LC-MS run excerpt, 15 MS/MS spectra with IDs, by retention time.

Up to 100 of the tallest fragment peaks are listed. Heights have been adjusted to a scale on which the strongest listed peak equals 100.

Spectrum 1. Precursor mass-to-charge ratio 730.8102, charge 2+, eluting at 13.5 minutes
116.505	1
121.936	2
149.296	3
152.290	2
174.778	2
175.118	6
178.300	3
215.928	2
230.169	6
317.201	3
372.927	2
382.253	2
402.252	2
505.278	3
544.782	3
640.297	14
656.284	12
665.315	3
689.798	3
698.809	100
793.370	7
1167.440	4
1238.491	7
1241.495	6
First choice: [+229.1629]-SSTC[+57.0215]QM[+15.9949]C[+57.0215]GER
Estimated probability: 0.90
Chemical formula: C51[13C]4H94N17[15N]O22S3
Mass error: +0.1 ppm
Explained intensity: 65%
Assignments:
  698.809 precursor-CH4SO++
  793.370 b5
  230.169 whole tag
  175.118 y1
  665.315 b4
  505.278 b3
  317.201 b1

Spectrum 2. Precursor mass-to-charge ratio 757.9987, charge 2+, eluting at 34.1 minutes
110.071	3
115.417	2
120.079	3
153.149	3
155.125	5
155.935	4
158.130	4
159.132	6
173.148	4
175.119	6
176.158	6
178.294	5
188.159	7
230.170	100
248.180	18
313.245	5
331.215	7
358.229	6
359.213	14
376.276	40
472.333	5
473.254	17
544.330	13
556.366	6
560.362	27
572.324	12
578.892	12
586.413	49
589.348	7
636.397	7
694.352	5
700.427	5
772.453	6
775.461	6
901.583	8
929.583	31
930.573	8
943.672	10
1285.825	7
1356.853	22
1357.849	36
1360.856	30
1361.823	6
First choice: [+229.1629]-ENVK[+229.1629]PIK[+229.1629]
Estimated probability: 0.90
Chemical formula: C61[13C]12H126N13[15N]3O17
Mass error: +1.8 ppm
Explained intensity: 54%
Assignments:
  230.170 whole tag
  586.413 y3
  376.276 y1
  929.583 b4
  473.254 b2
  359.213 b1
  544.330 a3
  578.892 y6++
  572.324 b3
  943.672 y4
  901.583 a4
  331.215 a1

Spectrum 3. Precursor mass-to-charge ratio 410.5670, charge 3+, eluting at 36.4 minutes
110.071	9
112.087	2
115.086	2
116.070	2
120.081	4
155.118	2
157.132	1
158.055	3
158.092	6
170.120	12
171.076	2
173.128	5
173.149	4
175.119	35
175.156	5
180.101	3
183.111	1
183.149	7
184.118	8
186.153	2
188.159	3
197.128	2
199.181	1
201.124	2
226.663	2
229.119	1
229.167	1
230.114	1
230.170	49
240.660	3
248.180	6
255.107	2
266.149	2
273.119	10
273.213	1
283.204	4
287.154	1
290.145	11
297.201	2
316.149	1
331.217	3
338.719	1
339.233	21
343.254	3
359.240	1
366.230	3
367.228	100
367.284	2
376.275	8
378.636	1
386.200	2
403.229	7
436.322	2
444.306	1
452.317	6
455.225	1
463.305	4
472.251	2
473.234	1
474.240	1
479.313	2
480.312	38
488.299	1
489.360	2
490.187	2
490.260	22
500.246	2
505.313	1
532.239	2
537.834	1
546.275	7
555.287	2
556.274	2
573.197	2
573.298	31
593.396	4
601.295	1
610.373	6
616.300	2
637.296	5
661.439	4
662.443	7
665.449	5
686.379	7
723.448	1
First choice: [+229.1629]-HLLM[+15.9949]SIDR
Estimated probability: 0.99
Chemical formula: C50[13C]4H93N14[15N]O15S
Mass error: -0.7 ppm
Explained intensity: 71%
Assignments:
  367.228 b1
  230.170 whole tag
  480.312 b2
  175.119 y1
  573.298 y5-CH4SO
  490.260 y4
  339.233 a1
  290.145 y2
  273.119 y2-NH3
  110.071 imm. H
  184.118 b1++
  686.379 y6-CH4SO
  403.229 y3
  158.092 y1-NH3
  452.317 a2
  637.296 y5
  173.128 int. SI-CO
  593.396 b3
  240.660 b2++
  472.251 y4-H2O
  386.200 y3-NH3
  201.124 int. SI
  297.201 b3++
  112.087 imm. R-NH3
  473.234 y4-NH3
  316.149 int. SID
  183.111 int. SI-H2O
  229.119 int. ID

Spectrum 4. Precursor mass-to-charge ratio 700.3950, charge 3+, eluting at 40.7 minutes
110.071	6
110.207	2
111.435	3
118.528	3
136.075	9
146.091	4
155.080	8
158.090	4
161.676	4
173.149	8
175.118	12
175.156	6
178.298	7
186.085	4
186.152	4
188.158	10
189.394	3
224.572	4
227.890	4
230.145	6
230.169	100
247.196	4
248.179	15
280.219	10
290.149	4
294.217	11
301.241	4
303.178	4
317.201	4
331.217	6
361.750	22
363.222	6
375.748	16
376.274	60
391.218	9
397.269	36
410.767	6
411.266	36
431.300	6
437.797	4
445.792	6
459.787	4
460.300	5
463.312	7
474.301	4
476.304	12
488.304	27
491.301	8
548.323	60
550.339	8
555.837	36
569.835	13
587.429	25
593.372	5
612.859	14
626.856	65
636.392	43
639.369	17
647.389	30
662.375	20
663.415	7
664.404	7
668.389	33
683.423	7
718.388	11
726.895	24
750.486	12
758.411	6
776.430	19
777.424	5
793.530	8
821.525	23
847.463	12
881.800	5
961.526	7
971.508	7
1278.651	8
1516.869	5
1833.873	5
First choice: [+229.1629]-K[+229.1629]YAPGYNAEVGDK[+229.1629]
Estimated probability: 0.99
Chemical formula: C87[13C]12H154N19[15N]3O27
Mass error: -1.7 ppm
Explained intensity: 56%
Assignments:
  230.169 whole tag
  626.856 b7++
  376.274 y1
  548.323 y3
  411.266 b3++
  647.389 y4
  488.304 b5++
  587.429 b1
  726.895 b9++
  821.525 b3
  662.375 b8++
  776.430 y5
  375.748 b2++
  569.835 b6++
  750.486 b2
  847.463 y6
  294.217 b1++
  718.388 b9-NH3++
  136.075 imm. Y
  491.301 y2
  793.530 a3
  1278.651 y10
  155.080 int. PG
  186.085 int. NA
  158.090 int. NA-CO

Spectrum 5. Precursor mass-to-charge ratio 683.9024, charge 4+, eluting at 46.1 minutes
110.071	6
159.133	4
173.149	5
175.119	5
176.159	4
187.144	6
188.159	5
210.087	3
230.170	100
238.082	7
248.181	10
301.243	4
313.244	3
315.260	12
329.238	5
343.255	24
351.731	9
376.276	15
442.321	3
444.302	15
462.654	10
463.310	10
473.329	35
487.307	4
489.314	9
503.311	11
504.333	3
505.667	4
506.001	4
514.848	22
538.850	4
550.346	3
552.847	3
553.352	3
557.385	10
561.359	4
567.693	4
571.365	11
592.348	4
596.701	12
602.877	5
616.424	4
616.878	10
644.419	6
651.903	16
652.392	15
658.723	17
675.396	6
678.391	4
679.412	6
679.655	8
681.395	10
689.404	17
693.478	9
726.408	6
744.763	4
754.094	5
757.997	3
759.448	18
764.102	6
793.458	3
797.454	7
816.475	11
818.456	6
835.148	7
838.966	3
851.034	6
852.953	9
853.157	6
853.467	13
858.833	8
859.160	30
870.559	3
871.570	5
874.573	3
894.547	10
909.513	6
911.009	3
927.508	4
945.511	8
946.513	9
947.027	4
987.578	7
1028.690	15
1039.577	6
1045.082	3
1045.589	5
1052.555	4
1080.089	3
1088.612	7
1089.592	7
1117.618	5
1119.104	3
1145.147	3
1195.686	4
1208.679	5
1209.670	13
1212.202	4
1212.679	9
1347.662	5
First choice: [+229.1629]-LTLSDGESGEEK[+229.1629]PTK[+229.1629]PK[+229.1629]
Estimated probability: 0.99
Chemical formula: C109[13C]16H210N24[15N]4O38
Mass error: +0.9 ppm
Explained intensity: 52%
Assignments:
  230.170 whole tag
  473.329 y2
  343.255 b1
  514.848 y5++
  759.448 b5
  658.723 y12+++
  1028.690 y5
  376.276 y1
  444.302 b2
  596.701 y10+++
  315.260 a1
  816.475 b6
  894.547 y10++
  557.385 b3
  462.654 y6+++
  946.513 b7 iso1
  852.953 b12++
  693.478 y6++
  945.511 b7
  679.655 precursor-NH3++++
  987.578 y12++
  797.454 y16+++
  1088.612 y14++
  644.419 b4
  851.034 y9++
  1045.589 y13++ iso1
  1347.662 b11
  754.094 b15+++
  567.693 y9+++
  506.001 y7+++ iso1
  616.424 a4
  505.667 y7+++
  1195.686 y16++
  927.508 b7-H2O
  1045.082 y13++
  757.997 y7++
  1145.147 y15++
  1080.089 y14-NH3++

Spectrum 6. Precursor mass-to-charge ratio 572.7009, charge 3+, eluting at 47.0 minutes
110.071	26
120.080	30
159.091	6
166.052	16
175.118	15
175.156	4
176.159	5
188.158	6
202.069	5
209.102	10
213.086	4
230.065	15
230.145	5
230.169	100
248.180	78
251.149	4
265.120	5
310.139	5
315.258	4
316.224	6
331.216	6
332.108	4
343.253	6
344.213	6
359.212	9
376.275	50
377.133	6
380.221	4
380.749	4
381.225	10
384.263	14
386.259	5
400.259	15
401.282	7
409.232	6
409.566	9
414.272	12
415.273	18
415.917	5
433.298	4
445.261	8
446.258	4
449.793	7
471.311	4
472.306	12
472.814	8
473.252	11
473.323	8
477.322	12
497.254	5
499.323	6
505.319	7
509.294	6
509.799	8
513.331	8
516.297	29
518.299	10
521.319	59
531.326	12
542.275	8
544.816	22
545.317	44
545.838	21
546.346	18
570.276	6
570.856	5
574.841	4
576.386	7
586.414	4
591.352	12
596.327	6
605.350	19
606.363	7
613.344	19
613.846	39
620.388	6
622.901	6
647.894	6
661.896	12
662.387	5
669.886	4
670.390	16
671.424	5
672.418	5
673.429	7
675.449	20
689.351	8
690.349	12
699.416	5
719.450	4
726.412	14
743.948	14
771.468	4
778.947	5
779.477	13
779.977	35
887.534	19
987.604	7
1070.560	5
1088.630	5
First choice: [+229.1629]-ELK[+229.1629]PDVVTK[+229.1629]
Estimated probability: 0.99
Chemical formula: C70[13C]12H141N14[15N]3O21
Mass error: +0.4 ppm
Explained intensity: 27%
Assignments:
  230.169 whole tag
  521.319 b5++
  376.275 y1
  675.449 y4
  887.534 y6
  415.273 b3++
  477.322 y2
  661.896 b8-H2O++
  359.212 b1
  576.386 y3
  620.388 b7++
  331.216 a1
  622.901 y7++
  662.387 b8-NH3++
  570.856 b6++

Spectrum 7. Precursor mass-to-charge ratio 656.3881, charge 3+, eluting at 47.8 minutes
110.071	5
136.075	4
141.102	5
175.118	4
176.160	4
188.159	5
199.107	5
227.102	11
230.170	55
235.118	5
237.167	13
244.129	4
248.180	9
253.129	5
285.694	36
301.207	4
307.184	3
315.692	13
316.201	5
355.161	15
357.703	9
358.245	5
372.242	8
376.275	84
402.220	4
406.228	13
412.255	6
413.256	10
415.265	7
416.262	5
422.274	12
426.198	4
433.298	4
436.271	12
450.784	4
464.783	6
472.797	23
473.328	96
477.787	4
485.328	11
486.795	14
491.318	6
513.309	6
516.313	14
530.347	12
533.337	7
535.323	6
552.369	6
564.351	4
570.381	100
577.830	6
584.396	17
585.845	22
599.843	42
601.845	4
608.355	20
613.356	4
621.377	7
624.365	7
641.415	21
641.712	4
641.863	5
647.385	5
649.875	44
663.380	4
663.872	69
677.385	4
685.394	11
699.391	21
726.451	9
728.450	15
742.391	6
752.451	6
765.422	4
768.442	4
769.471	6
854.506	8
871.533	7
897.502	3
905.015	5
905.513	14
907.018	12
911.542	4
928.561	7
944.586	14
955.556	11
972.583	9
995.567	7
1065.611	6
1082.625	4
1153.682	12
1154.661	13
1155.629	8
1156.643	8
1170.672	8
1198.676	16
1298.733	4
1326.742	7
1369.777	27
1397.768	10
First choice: [+229.1629]-FRPLQTPEQAPPK[+229.1629]
Estimated probability: 0.99
Chemical formula: C85[13C]8H149N21[15N]2O23
Mass error: +1.0 ppm
Explained intensity: 60%
Assignments:
  570.381 y3
  473.328 y2
  376.275 y1
  663.872 b9++
  230.170 whole tag
  599.843 b8++
  285.694 y3++
  1369.777 a10
  641.415 y4
  699.391 b10++
  1198.676 b8
  355.161 int. PEQ
  516.313 b2-NH3
  944.586 a6
  486.795 b6++
  237.167 y2++
  436.271 b5++
  227.102 int. PE
  955.556 b6-NH3
  1397.768 b10
  726.451 b4-NH3
  972.583 b6
  372.242 b4++
  854.506 b5-NH3
  1326.742 b9
  533.337 b2
  995.567 y7
  871.533 b5
  769.471 y5
  535.323 b7++
  752.451 y5-NH3
  552.369 y3-H2O
  199.107 int. TP
  1298.733 a9
  426.198 int. PEQA
  477.787 b6-H2O++
  307.184 b3-NH3++

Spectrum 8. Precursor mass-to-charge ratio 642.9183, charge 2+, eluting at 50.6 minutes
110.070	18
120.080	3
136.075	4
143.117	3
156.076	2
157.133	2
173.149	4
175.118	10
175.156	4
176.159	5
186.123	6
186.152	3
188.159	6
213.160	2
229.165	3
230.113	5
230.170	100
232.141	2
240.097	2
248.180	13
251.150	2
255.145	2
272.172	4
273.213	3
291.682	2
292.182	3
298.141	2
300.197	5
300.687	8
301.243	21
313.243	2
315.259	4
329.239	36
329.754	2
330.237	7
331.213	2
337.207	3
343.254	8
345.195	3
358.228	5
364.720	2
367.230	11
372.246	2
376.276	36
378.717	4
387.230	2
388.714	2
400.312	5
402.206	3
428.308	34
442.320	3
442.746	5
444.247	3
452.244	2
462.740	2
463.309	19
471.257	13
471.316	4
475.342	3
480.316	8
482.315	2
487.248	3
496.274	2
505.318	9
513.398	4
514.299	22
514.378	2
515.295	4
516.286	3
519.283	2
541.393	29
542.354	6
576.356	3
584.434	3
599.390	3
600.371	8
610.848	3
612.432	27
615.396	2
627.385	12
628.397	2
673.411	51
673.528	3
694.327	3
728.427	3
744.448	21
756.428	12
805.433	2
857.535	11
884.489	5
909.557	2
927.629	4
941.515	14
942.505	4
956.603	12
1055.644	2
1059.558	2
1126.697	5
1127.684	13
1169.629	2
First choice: [+229.1629]-VVLAPAEK[+229.1629]
Estimated probability: 0.99
Chemical formula: C54[13C]8H107N11[15N]2O15
Mass error: +0.1 ppm
Explained intensity: 51%
Assignments:
  230.170 whole tag
  673.411 y4
  329.239 b1
  376.276 y1
  428.308 b2
  541.393 b3
  612.432 b4
  744.448 y5
  301.243 a1
  956.603 y7
  857.535 y6
  505.318 y2
  400.312 a2
  513.398 a3
  584.434 a4
  337.207 y4++
  576.356 y3
  298.141 int. PAE
  909.557 b7

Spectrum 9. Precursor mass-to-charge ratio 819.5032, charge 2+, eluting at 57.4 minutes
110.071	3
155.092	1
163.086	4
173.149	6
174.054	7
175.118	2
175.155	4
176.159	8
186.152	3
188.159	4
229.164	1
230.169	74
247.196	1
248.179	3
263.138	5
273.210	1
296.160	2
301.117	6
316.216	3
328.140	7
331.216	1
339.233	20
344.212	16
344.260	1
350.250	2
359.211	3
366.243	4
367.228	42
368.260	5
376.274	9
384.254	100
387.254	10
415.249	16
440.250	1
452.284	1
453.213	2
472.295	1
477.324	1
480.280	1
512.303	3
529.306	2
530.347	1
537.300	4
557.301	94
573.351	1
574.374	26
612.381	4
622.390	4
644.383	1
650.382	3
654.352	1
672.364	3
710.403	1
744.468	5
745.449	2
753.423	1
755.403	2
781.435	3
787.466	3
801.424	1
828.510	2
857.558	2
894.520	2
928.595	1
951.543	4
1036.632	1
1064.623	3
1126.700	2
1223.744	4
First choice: [+229.1629]-NAPPTALGIPTK[+229.1629]
Estimated probability: 0.85
Runners-up: [+229.1629]-NAPPTAIGIPTK[+229.1629] (prob. 0.15)
Mass alone cannot separate the I and L versions.
Chemical formula: C69[13C]8H130N16[15N]2O20
Mass error: +0.0 ppm
Explained intensity: 35%
Assignments for the first candidate:
  230.169 whole tag
  574.374 y3
  344.212 b1
  415.249 b2
  387.254 a2
  376.274 y1
  744.468 y5
  951.543 b8
  612.381 y10++
  1223.744 y10
  537.300 int. PPTALG
  781.435 b6
  316.216 a1
  512.303 b3
  1064.623 b9
  1126.700 y9
  894.520 b7
  857.558 y6
  296.160 int. PPT
  480.280 int. PPTAL
  710.403 b5
  1036.632 a9
  477.324 y2
  440.250 int. PTALG
  928.595 y7

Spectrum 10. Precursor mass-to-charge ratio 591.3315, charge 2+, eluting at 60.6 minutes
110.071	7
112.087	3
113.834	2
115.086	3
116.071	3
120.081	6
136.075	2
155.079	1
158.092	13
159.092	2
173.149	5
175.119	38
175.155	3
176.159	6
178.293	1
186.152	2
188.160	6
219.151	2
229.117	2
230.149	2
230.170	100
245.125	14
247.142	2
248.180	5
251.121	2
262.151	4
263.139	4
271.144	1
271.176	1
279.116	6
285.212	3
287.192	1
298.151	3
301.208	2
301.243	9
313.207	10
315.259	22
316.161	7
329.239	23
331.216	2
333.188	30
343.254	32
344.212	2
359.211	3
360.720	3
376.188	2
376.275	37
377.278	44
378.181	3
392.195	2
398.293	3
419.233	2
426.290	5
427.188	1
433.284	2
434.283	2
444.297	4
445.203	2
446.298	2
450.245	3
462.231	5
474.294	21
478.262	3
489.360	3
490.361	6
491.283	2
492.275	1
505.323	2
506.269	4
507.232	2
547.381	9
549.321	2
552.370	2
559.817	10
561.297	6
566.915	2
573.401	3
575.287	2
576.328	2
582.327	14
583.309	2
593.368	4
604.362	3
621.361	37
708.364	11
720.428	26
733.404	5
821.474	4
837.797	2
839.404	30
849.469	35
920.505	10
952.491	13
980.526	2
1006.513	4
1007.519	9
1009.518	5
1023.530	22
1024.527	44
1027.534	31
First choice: [+229.1629]-IMFVEASR
Estimated probability: 0.99
Chemical formula: C50[13C]4H89N12[15N]O14S
Mass error: +0.6 ppm
Explained intensity: 54%
Assignments:
  230.170 whole tag
  175.119 y1
  621.361 b3
  849.469 b5
  343.254 b1
  333.188 y3
  839.404 y7
  720.428 b4
  315.259 a1
  474.294 b2
  245.125 y2-NH3
  582.327 precursor-H2O++
  158.092 y1-NH3
  708.364 y6
  920.505 b6
  316.161 y3-NH3
  120.081 imm. F
  561.297 y5
  279.116 int. MF
  462.231 y4
  262.151 y2
  593.368 a3
  821.474 a5
  112.087 imm. R-NH3
  378.181 int. MFV
  445.203 y4-NH3
  247.142 int. FV
  376.188 int. FVE
  229.117 int. VE
  251.121 int. MF-CO
  446.298 a2

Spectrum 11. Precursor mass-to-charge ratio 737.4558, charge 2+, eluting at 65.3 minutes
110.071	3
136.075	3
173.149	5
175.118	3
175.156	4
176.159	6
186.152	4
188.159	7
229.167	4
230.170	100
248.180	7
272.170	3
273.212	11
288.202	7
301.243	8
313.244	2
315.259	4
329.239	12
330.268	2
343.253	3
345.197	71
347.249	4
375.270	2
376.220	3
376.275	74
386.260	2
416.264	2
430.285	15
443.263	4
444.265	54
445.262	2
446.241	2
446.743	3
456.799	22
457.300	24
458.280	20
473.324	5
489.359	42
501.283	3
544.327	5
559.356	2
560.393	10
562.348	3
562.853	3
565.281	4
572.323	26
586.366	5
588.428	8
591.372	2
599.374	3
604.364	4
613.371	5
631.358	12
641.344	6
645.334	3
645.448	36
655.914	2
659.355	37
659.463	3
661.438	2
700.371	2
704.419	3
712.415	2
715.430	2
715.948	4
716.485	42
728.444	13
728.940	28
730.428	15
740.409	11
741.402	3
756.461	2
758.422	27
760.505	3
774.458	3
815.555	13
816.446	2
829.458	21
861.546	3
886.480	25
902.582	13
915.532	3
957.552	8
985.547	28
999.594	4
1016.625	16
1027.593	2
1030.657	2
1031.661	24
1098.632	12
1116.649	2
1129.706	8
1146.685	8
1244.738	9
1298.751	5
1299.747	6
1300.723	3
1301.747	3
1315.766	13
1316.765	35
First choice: [+229.1629]-DINSVAGVLK[+229.1629]
Estimated probability: 0.99
Chemical formula: C60[13C]8H118N14[15N]2O19
Mass error: +0.2 ppm
Explained intensity: 64%
Assignments:
  230.170 whole tag
  376.275 y1
  345.197 b1
  489.359 y2
  716.485 y5
  659.355 b4
  645.448 y4
  985.547 b8
  728.940 precursor-NH3++
  758.422 b5
  572.323 b3
  886.480 b7
  829.458 b6
  458.280 b2
  1016.625 y8
  430.285 a2
  730.428 a5
  815.555 y6
  902.582 y7
  728.444 precursor-H2O++
  1098.632 b9
  631.358 a4
  740.409 b5-H2O
  1129.706 y9
  588.428 y3
  957.552 a8
  641.344 b4-H2O
  544.327 a3
  999.594 y8-NH3
  741.402 b5-NH3

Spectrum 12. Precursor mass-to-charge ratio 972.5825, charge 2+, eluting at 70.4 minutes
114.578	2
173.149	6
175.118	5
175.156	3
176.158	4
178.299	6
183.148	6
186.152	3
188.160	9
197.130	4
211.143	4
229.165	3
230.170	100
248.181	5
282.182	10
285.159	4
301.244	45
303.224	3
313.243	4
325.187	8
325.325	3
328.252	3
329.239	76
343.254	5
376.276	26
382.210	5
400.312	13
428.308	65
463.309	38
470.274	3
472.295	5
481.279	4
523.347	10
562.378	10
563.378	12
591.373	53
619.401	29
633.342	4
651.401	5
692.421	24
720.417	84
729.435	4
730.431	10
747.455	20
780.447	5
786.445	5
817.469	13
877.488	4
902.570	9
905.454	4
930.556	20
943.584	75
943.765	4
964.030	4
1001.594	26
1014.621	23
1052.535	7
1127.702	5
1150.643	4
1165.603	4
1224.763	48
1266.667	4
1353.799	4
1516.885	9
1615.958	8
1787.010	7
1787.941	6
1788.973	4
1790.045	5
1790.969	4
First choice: [+229.1629]-VVYEPLAPVQGVSK[+229.1629]
Estimated probability: 0.99
Chemical formula: C85[13C]8H152N18[15N]2O24
Mass error: +0.4 ppm
Explained intensity: 81%
Assignments:
  230.170 whole tag
  720.417 b4
  329.239 b1
  943.584 y7
  428.308 b2
  591.373 b3
  1224.763 y10
  301.244 a1
  463.309 y2
  619.401 y4
  376.276 y1
  1001.594 b7
  692.421 a4
  1014.621 y8
  747.455 y5
  930.556 b6
  817.469 b5
  400.312 a2
  563.378 a3
  730.431 y5-NH3
  562.378 y3
  282.182 int. PLA
  325.187 int. PVQ
  382.210 int. PVQG
  1127.702 y9
  472.295 y7++
  1353.799 y11
  285.159 int. VQG
  481.279 int. PVQGV
  197.130 int. PV
Probably co-isolated: [+229.1629]-GGSTTGSQFLEQFK[+229.1629]/2 at m/z 973.02, with y2 523.347, b5 633.342, y4 780.447, b8 905.454, b10 1165.603

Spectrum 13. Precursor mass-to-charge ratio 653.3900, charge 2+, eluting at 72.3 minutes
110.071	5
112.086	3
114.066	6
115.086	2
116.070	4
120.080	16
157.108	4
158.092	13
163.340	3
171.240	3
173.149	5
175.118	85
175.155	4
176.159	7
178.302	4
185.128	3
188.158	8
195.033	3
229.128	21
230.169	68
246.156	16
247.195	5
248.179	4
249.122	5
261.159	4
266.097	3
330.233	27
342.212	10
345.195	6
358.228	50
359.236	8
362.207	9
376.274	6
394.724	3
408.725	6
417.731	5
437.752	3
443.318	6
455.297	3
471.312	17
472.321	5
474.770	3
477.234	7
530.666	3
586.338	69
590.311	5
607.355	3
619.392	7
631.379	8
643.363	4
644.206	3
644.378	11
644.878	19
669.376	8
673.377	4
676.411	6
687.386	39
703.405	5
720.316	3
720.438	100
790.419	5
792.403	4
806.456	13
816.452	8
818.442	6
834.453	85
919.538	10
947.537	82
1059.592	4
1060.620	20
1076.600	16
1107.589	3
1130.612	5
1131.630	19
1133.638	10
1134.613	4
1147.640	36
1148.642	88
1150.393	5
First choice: [+229.1629]-QLDTFLIAR
Estimated probability: 0.99
Chemical formula: C57[13C]4H101N14[15N]O16
Mass error: -0.1 ppm
Explained intensity: 71%
Assignments:
  720.438 y6
  834.453 b5
  175.118 y1
  947.537 b6
  586.338 b3
  230.169 whole tag
  358.228 b1
  687.386 b4
  330.233 a1
  229.128 y2-NH3
  1060.620 b7
  644.878 precursor-NH3++
  471.312 b2
  120.080 imm. F
  246.156 y2
  158.092 y1-NH3
  806.456 a5
  644.378 precursor-H2O++
  342.212 y3-NH3
  919.538 a6
  362.207 int. TFL
  359.236 y3
  669.376 b4-H2O
  477.234 int. LDTF
  619.392 y5
  443.318 a2
  818.442 y7-NH3
  249.122 int. TF
  472.321 y4
  703.405 y6-NH3
  261.159 int. FL
  157.108 y1-H2O
  112.086 imm. R-NH3
  455.297 y4-NH3
  185.128 int. IA

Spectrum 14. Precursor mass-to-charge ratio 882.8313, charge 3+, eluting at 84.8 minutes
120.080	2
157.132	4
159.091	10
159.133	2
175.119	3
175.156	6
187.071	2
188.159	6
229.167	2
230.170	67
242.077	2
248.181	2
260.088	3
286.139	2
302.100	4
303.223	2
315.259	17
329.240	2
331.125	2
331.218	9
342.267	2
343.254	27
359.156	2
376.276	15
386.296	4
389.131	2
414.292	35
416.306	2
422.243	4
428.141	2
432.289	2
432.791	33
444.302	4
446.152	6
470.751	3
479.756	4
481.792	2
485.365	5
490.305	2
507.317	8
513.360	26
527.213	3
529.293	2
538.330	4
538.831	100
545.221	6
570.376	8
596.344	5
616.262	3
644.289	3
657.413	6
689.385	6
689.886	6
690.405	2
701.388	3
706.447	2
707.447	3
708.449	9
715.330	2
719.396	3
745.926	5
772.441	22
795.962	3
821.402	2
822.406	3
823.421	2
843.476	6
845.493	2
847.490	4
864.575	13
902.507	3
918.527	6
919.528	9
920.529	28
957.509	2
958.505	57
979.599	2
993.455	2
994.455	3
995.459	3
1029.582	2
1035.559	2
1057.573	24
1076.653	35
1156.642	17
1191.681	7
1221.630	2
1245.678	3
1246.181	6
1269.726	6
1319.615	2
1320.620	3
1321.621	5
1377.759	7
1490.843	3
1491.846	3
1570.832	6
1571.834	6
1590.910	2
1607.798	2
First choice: [+229.1629]-IAVGSDADVVIWDPDK[+229.1629]MK[+229.1629]
Estimated probability: 0.99
Chemical formula: C111[13C]12H199N24[15N]3O34S
Mass error: +0.5 ppm
Explained intensity: 75%
Assignments:
  538.831 y5++
  230.170 whole tag
  958.505 b8
  1076.653 y5
  414.292 b2
  432.791 y3++
  343.254 b1
  513.360 b3
  1057.573 b9
  772.441 b6
  315.259 a1
  1156.642 b10
  376.276 y1
  864.575 y3
  159.091 imm. W
  507.317 y2
  570.376 b4
  1191.681 y6
  1377.759 y7
  1571.834 b13 iso1
  657.413 b5
  689.886 y7++ iso1
  689.385 y7++
  1269.726 b11
  843.476 b7
  1570.832 b13
  596.344 y6++
  745.926 y8++
  485.365 a3
  386.296 a2
  302.100 int. DAD
  701.388 int. PDK[+229.1629]M
  1491.846 y8 iso1
  1490.843 y8
  902.507 y11++
  260.088 int. GSD
  187.071 int. DA
  490.305 y4++
  979.599 y4
  286.139 int. ADV
  242.077 int. GSD-H2O
  389.131 int. SDAD
  359.156 int. VGSD
  1029.582 a9
  331.125 int. GSDA
  481.792 y4-NH3++

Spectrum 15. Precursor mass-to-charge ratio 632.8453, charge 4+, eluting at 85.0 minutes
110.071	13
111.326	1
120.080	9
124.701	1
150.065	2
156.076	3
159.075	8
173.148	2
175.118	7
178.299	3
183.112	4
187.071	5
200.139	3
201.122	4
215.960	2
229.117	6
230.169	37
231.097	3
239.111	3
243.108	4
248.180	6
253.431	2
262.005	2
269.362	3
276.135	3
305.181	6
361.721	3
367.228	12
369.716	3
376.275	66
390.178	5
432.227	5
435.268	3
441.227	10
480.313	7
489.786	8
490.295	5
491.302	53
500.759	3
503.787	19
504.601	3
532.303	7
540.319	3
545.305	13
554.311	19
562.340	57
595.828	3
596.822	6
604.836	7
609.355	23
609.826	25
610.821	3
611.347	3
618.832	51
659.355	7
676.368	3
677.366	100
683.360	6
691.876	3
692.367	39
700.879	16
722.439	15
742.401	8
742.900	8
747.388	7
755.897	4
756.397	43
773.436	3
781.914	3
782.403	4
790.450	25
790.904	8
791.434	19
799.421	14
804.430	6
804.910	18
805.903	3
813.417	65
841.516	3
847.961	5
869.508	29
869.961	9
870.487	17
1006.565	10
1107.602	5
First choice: [+229.1629]-HLEIFHTEFQNLLDADK[+229.1629]
Estimated probability: 0.99
Chemical formula: C110[13C]8H180N26[15N]2O33
Mass error: +1.7 ppm
Explained intensity: 76%
Assignments:
  677.366 y4
  376.275 y1
  813.417 b11++
  562.340 y3
  491.302 y2
  618.832 b8++
  756.397 b10++
  692.367 b9++
  230.169 whole tag
  869.508 b5
  790.450 y5
  609.826 b8-H2O++
  609.355 b3
  503.787 b6++
  554.311 b7++
  804.910 b11-NH3++
  722.439 b4
  110.071 imm. H
  367.228 b1
  1006.565 b6
  120.080 imm. F
  869.961 b12++
  159.075 int. DA-CO
  659.355 y4-H2O
  480.313 b2
  747.388 b10-H2O++
  305.181 b3++
  683.360 b9-H2O++
  229.117 int. LD
  390.178 int. FQN
  187.071 int. DA
  201.122 int. LD-CO
  243.108 int. QN
  231.097 int. TE
  841.516 a5
  504.601 b10+++
  361.721 b4++
  276.135 int. FQ

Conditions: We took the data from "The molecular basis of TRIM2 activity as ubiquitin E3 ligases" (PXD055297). Species in the dataset: Homo sapiens and Mus musculus. The study identifies ubiquitination substrates of the E3 ligase TRIM2 with ubiquitin-specific proximity labelling and TMT proteomics in transfected HEK293-T cells, maps TMEM106B ubiquitination sites and interactors, and profiles the full proteome of wild type versus TRIM2/TRIM3 double knockout mouse stem cell-derived neurons. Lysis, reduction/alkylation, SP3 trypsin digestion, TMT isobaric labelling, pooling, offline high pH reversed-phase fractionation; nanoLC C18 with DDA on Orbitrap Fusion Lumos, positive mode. Sample conditions: method: TMT isobaric labelling, high pH reversed-phase fractionation, nanoLC-MS/MS DDA; fraction: fraction 3. The proteins were cleaved with trypsin. MS/MS fragmentation: HCD.